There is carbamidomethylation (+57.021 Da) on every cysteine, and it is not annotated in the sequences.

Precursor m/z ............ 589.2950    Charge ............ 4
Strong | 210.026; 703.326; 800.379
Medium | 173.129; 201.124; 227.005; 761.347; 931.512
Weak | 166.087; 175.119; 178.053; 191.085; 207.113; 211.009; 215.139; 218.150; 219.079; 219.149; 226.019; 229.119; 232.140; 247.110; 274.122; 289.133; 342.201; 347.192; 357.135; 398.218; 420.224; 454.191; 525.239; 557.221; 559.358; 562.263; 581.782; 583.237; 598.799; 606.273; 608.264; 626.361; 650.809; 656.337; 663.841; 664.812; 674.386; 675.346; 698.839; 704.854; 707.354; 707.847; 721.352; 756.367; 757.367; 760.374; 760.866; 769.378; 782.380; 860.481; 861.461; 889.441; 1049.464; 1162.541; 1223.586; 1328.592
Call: ISMEDAHSTKLDLLPPGSDEAK
Confidence: fairly confident, 90%
Alternative assignments: none
Mods: none; Elemental formula: C100H164N26O37S; Precursor mass error: +1.6 ppm; Explained intensity: 40%; Cleavages seen: 8 of 21; Measured neutral mass: 2353.151 Da
Ion assignments: 800.379 (y8), 703.326 (y7), 201.124 (b2), 173.129 (a2), 454.191 (int. PPGSD), 218.150 (y2), 606.273 (y6), 721.352 (b13²⁺), 664.812 (b12²⁺), 557.221 (int. PGSDEA), 769.378 (b14-NH3²⁺), 583.237 (int. PPGSDE), 347.192 (y3), 342.201 (int. LDL)

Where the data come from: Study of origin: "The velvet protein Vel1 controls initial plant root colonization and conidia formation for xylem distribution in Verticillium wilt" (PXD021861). Taxon: Verticillium dahliae JR2. The study characterises the four velvet proteins of the plant-pathogenic fungus Verticillium dahliae (Vel1, Vel2, Vel3, Vos1) in development, secondary metabolism and tomato infection. For the proteomics part, GFP-tagged velvet proteins were affinity-purified from vegetative mycelium with GFP-Trap beads and compared with free GFP and wild-type controls to find interaction partners. Recorded for this sample: strain: JR2; material: mycelium; medium: potato dextrose medium; time: 72 h growth; extract: GFP-Trap affinity pull-down. Protease used: trypsin. Acquisition instrument: Q Exactive HF. Multiply charged fragments may be listed at their singly charged m/z, since the data were charge-deconvoluted.